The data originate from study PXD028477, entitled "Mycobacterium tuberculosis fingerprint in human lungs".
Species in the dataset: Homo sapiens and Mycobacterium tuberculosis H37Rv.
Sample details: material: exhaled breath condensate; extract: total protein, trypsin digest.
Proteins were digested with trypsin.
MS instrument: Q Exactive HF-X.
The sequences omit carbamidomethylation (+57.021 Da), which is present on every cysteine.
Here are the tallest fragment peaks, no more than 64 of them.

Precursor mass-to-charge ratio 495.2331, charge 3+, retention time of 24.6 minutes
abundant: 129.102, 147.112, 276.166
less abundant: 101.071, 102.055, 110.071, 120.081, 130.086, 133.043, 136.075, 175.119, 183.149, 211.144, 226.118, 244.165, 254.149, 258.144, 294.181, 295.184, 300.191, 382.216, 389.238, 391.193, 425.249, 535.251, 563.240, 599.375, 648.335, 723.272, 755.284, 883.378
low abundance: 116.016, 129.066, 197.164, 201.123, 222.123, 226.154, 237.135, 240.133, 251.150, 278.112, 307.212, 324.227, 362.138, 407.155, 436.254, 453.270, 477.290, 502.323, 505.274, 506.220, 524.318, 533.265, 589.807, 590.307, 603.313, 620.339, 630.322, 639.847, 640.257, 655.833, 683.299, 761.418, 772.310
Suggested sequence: KNYELLCGDN[+0.9840]TR, 99%
Formula: C61H98N18O23S
Monoisotopic mass: 1482.6773 Da
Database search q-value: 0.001
Species: Bos taurus
Order not fixed by the main ion series: K1-E4
Peaks accounted for: 102.055 imm(E), 133.043 imm(C(cam)), 136.075 imm(Y), 175.119 y1, 226.118 b2-NH3, 276.166 y2, 362.138 y6++, 391.193 y3, 407.155 internal-NYE, 506.220 y4, 535.251 b4, 563.240 y5, 620.339 a5, 630.322 b5-H2O, 648.335 b5, 723.272 y6, 761.418 b6